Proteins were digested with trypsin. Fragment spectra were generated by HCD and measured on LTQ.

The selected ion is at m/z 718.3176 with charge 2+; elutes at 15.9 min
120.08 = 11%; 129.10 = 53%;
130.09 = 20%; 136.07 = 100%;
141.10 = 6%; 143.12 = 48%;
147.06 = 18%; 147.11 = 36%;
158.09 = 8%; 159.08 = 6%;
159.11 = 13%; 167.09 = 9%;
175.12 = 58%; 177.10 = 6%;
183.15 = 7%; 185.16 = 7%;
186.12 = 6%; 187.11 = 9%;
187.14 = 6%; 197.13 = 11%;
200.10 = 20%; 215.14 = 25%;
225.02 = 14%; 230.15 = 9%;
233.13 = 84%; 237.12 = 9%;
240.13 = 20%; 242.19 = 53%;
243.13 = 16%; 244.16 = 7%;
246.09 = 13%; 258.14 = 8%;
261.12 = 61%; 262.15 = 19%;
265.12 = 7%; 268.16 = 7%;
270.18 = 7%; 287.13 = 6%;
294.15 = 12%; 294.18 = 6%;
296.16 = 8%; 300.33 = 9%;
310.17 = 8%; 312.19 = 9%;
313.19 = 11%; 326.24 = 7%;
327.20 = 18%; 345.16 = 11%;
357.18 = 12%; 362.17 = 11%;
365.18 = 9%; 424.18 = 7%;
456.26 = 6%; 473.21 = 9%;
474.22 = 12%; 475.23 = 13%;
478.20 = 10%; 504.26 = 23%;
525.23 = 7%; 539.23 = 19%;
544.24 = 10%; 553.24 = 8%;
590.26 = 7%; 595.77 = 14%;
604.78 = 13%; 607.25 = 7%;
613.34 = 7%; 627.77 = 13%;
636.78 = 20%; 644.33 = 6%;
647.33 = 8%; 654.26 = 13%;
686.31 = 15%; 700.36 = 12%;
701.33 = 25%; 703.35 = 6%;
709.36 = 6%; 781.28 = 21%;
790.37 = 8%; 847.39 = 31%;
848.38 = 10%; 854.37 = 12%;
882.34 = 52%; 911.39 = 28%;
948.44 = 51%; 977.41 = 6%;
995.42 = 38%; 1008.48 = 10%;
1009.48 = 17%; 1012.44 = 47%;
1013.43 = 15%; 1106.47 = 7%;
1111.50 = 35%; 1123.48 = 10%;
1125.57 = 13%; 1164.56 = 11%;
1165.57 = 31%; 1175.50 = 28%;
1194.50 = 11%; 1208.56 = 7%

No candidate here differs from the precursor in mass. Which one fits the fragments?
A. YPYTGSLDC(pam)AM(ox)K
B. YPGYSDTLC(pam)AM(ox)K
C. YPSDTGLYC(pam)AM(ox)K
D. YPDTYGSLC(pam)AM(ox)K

Option A. Series b and y, matched ions: 13 for A, 7 for B, 7 for C and 7 for D.

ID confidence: probable, 90%
Peaks accounted for:
129.10  y1-18
130.09  y1-17
136.07  Imm-Y
147.11  y1
230.15  y2-64
233.13  a2
240.13  GSL-18 internal
258.14  GSL internal
261.12  b2
294.15  y2
362.17  PYT internal
365.18  y3
424.18  b3
475.23  y4-64
525.23  b4
539.23  y4
590.26  y5-64
604.78  y11-64^2
627.77  y11-18^2
636.78  y11^2
654.26  y5
686.31  prec-64^2
703.35  y6-64
790.37  y7-64
847.39  y8-64
854.37  y7
911.39  y8
948.44  y9-64
995.42  y9-17
1012.44  y9
1111.50  y10-64
1175.50  y10